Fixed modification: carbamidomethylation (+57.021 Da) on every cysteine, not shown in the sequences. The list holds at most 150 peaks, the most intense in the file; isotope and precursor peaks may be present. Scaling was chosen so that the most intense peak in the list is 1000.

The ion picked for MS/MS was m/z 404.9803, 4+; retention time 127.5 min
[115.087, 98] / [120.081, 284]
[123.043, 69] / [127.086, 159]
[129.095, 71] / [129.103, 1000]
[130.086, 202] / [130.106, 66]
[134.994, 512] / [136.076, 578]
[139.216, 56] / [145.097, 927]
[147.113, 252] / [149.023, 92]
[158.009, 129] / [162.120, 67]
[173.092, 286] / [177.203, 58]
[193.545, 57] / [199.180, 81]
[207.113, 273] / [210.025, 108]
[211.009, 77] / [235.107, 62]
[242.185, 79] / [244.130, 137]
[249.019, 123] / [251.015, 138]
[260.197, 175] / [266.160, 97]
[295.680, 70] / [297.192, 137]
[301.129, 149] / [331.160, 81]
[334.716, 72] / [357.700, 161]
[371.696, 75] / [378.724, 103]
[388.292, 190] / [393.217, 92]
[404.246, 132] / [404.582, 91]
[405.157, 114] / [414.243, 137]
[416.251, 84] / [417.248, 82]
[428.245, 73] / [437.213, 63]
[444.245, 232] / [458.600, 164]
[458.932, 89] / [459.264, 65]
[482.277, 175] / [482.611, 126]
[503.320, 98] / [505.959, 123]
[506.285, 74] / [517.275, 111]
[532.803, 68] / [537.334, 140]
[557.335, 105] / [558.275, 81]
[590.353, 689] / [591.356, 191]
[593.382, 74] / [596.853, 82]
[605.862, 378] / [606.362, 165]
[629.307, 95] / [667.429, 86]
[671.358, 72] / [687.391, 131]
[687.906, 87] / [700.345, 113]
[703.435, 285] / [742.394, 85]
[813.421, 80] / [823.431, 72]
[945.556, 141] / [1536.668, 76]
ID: TAAYHKELLSDKIK (confident, 99%)
PTMs: none
Chemical formula: C73H121N19O22
Precursor mass error: -0.8 ppm
Backbone bonds with an ion: 12 of 13
Source protein: Foldase protein PrsA (prsA, P60747)
Taxon: Staphylococcus aureus
Observed mass: 1615.892 Da
Order taken from the database: E7-L8
Peak assignments:
- 129.103: y1-H2O
- 130.086: y1-NH3
- 130.106: y1-H2O M+1
- 136.076: imm. Y
- 145.097: a2
- 147.113: y1
- 173.092: b2
- 207.113: internal AY-CO
- 235.107: internal AY
- 242.185: y2-H2O
- 244.130: b3
- 260.197: y2
- 266.160: internal HK
- 295.680: y5++
- 301.129: internal YH
- 331.160: internal SDK
- 388.292: y3
- 444.245: internal LSDK
- 458.600: y11+++
- 458.932: y11+++ M+1
- 459.264: y11+++ M+2
- 482.277: y12+++
- 482.611: y12+++ M+1
- 503.320: y4
- 505.959: y13+++
- 537.334: y9++
- 590.353: y5
- 591.356: y5 M+1
- 596.853: y10-H2O++
- 605.862: y10++
- 606.362: y10++ M+1
- 687.391: y11++
- 703.435: y6
- 945.556: y8

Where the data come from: Species: Staphylococcus aureus. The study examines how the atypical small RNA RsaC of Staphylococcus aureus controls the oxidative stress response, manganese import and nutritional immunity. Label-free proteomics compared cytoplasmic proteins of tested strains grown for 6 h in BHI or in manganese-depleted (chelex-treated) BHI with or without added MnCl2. Digestion: trypsin.